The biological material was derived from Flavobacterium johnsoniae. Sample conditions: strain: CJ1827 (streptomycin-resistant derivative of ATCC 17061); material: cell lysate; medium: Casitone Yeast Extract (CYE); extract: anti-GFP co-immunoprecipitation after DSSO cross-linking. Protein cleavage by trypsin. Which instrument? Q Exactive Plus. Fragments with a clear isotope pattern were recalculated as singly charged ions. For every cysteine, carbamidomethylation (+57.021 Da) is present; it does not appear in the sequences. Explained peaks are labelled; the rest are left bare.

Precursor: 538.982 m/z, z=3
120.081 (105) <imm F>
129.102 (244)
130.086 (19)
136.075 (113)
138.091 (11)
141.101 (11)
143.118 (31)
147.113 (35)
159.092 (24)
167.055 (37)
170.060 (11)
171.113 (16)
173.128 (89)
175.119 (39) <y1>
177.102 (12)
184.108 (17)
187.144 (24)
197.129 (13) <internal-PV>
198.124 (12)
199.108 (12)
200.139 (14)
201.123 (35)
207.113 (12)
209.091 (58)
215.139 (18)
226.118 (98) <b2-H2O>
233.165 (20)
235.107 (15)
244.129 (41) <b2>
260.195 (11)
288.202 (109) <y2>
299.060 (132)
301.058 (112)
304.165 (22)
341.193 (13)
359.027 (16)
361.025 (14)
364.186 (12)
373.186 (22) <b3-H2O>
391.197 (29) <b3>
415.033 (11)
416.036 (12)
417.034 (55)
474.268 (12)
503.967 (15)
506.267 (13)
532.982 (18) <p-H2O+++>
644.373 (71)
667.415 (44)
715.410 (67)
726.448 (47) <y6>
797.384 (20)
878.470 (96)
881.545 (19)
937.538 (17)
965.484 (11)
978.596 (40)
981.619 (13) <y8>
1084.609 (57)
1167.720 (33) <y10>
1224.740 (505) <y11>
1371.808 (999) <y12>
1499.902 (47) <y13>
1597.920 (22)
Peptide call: DKFGSVVRPVLELR
Estimated confidence: 0.99
Alternatives: nothing close
Modifications: none
Explained intensity: 54%
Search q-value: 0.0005
Neutral mass: 1613.924 Da
Order not shown by the fragments: S5-V6, V7-R8, P9-E12